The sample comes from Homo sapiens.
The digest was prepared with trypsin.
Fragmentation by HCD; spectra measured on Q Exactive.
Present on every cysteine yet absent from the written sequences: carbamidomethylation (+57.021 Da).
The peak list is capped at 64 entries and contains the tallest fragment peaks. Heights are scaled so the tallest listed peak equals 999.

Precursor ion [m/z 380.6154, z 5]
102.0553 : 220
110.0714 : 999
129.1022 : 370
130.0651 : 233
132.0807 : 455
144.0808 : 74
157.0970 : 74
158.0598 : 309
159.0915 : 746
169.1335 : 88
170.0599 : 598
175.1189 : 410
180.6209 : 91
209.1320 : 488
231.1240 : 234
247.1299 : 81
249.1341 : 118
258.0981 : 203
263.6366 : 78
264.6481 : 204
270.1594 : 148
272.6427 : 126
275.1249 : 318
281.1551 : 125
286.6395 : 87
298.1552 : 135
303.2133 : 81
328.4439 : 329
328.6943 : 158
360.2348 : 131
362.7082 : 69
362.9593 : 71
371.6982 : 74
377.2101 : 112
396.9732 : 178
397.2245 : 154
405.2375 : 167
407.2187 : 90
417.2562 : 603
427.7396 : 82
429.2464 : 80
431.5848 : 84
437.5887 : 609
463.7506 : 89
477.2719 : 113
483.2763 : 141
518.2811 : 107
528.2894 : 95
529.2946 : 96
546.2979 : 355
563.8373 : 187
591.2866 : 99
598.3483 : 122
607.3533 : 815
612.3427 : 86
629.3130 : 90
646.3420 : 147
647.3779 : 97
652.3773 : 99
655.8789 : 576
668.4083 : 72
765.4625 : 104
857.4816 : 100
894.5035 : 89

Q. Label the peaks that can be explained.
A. 102.0553 (Imm-E); 110.0714 (Imm-H); 159.0915 (Imm-W); 175.1189 (y(1)); 180.6209 (y(3)^2); 209.1320 (y(4)^2); 247.1299 (int(HH-CO)); 264.6481 (y(5)-H2O^2); 275.1249 (int(HH)); 286.6395 (b(4)-NH3^2); 298.1552 (b(2)-NH3); 303.2133 (y(2)); 360.2348 (y(3)); 377.2101 (parent-NH3^5); 405.2375 (y(11)^3); 417.2562 (y(4)); 429.2464 (y(8)^2); 437.5887 (y(12)^3); 483.2763 (y(13)^3); 528.2894 (y(5)-H2O); 546.2979 (y(5)); 563.8373 (y(10)^2); 598.3483 (y(11)-H2O^2); 607.3533 (y(11)^2); 652.3773 (int(PSIRPT)); 655.8789 (y(12)^2); 857.4816 (y(8))

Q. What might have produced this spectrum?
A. WKHHPSIRPTLEGGKR
Conf.: confident, 99%

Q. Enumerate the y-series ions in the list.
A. y1, y2, y3, y4, y5, y8, y10, y11, y12 and y13.

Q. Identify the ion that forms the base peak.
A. It is Imm-H at m/z 110.0714: the immonium ion of histidine.

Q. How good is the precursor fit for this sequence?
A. By calculation the m/z is 380.6150, which means an error of +1.0 ppm.

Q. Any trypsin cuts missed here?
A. Yes: after K2 and K15 (2 in all).